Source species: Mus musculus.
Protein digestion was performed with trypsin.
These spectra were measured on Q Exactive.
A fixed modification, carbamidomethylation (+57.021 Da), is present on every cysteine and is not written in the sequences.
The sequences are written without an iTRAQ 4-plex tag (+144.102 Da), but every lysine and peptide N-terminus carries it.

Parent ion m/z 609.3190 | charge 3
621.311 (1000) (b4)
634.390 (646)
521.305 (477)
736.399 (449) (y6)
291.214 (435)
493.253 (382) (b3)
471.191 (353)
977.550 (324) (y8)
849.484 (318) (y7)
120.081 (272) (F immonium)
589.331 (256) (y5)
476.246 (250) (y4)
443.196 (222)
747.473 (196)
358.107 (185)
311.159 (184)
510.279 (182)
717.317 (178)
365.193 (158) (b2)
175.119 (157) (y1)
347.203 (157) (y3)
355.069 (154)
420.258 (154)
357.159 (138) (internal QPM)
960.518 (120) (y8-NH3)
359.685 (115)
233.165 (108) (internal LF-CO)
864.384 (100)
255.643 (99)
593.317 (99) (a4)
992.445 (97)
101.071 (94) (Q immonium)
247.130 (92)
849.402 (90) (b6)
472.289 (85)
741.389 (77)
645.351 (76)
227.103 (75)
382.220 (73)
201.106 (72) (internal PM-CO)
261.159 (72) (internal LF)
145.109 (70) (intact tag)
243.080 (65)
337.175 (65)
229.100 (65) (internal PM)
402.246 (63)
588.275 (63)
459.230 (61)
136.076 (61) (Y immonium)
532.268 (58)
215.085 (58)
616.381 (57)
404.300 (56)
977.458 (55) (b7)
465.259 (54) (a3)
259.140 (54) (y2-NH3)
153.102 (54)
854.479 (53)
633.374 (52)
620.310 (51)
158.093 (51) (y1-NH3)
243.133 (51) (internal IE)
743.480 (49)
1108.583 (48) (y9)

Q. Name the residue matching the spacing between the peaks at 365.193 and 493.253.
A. The spacing comes out at 128.060. That corresponds to glutamine (Q), residue mass 128.059.

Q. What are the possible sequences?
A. GYQQPMQLFIEATR (prob. 0.99)

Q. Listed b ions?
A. b2, b3, b4, b6 and b7.

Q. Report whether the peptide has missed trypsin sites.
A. The peptide contains none.

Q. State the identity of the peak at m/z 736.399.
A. The annotation at m/z 736.399 is y6, which stands for the last 6 residues (FIEATR), charge 1+.